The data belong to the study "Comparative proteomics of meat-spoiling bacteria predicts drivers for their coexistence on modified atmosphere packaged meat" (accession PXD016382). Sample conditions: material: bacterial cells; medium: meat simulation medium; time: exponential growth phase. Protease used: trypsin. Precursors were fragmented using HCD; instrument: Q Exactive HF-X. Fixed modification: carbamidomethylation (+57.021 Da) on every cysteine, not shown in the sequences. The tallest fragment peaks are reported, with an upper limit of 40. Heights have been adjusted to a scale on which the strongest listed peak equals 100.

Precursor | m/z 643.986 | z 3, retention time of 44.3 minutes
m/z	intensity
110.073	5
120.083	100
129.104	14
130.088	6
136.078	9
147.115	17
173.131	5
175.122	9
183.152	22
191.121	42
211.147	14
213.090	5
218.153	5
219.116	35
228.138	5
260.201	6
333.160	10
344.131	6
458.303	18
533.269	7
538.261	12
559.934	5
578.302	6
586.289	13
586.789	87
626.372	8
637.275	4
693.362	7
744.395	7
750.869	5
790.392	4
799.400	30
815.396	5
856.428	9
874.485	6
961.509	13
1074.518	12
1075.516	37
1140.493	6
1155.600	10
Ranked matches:
* FANPDMVGHSGMVEPTIK, probability 99%
PTMs: none | Chemical formula: C84H132N22O26S2 | Bonds covered: 10 of 17 | Measured neutral mass: 1928.936 Da | Residues whose order the peaks leave open: F1-A2, M6-V7, G8-H9, G11-E14, P15-T16
Ions assigned: 110.073 immonium H, 120.083 immonium F, 129.104 y1-H2O, 130.088 y1-NH3, 147.115 y1, 191.121 a2, 213.090 int. PD, 219.116 b2, 260.201 y2, 333.160 b3, 344.131 int. PDM, 458.303 y4, 533.269 y15+++, 578.302 y11++, 693.362 y13++, 750.869 y14++, 790.392 y15-H2O++, 799.400 y15++, 856.428 y16++, 874.485 y8, 961.509 y9, 1155.600 y11